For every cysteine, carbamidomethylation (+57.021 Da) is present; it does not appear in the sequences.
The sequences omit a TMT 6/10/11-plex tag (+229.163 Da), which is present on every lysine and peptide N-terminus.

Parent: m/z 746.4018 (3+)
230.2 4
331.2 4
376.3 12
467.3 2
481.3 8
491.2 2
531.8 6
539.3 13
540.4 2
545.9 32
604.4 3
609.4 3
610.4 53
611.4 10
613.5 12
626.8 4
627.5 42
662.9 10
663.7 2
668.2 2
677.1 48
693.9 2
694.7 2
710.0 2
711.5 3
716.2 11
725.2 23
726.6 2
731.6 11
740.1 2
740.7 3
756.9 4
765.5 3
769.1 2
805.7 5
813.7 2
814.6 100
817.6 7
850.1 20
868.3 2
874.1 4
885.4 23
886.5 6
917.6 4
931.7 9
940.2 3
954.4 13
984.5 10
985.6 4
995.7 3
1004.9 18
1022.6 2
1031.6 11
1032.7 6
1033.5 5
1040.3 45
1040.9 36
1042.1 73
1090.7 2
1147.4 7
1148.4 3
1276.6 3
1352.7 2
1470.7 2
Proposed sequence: TCLKEYVCDAYK (prob. 0.99)
Modifications: only the fixed ones
Theoretical neutral mass: 2236.1840 Da
Mass error: -0.2 ppm
Matched intensity: 61%
From protein: Aspartate-semialdehyde dehydrogenase (HOM2, P13663)
Residues: 277-288
Species: Saccharomyces cerevisiae
Stretches of unproven order: none
Assigned peaks:
b1: 331.2
y1: 376.3
b4^2+: 481.3
b2: 491.2
y2: 539.3
y2 isotope: 540.4
b5^2+: 545.9
b3: 604.4
y3: 610.4
y3 isotope: 611.4
b6^2+: 627.5
b7^2+: 677.1
y4: 725.2
b8^2+: 756.9
b9^2+: 814.6
y9^2+: 817.6
b10^2+: 850.1
y5-17: 868.3
y10^2+: 874.1
y5: 885.4
y5 isotope: 886.5
b11^2+: 931.7
y11^2+: 954.4
y6: 984.5
y6 isotope: 985.6
b5: 1090.7
y7: 1147.4
y7 isotope: 1148.4
y8: 1276.6
b7: 1352.7

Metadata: The sample was sourced from Saccharomyces cerevisiae. Sample details: run type: fraction series; method: TMT 2-plex, multinotch SPS-MS3, Orbitrap Fusion; fraction: super-fraction 11. The fragment scans are low resolution (about ±0.5 m/z).